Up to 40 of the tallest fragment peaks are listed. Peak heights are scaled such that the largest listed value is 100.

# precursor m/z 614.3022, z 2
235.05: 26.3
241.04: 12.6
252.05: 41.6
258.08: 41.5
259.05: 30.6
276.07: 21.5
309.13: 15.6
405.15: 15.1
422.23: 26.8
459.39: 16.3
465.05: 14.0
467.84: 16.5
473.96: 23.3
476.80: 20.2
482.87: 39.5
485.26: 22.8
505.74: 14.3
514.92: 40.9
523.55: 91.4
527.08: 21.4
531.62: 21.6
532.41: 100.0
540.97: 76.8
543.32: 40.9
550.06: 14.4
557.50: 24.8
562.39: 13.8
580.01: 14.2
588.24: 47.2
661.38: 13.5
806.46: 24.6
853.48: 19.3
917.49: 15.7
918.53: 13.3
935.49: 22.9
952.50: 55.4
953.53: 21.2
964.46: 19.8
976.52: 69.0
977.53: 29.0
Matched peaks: 276.07 -> y2 +QE, 806.46 -> y7, 976.52 -> y9 +GI, 557.50 -> y10^2 +H, 252.05 -> b2 +NH, 309.13 -> b3 +G, 422.23 -> b4 +I, 853.48 -> b8, 952.50 -> b9 +V, 476.80 -> b9^2, 540.97 -> b10^2 +Q, 258.08 -> y2-H2O, 235.05 -> b2-NH3, 405.15 -> b4-NH3, 935.49 -> b9-NH3, 953.53 -> b9 M+1, 977.53 -> y9 M+1
Best candidate: NHGIKSTDVQE
Conf.: firm
PTMs: none
Calculated mass: 1226.5891 Da
Mass error: +0.6 ppm
Share of listed intensity explained: 46%
Backbone bonds with an ion: 7 of 10
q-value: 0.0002
From protein: Adenosine kinase (ado1, P78825)
Measured neutral mass: 1226.590 Da

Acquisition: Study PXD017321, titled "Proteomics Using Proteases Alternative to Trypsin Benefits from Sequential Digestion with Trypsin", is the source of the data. Sample origin: Schizosaccharomyces pombe OY26. Conditions of this sample: strain: oy26; material: whole cell lysate; extract: in-gel digest with GluC. Digest: Glu-C. Data were collected with CID fragmentation on LTQ Orbitrap Elite. Fragment masses are of low resolution, good to about 0.5 m/z.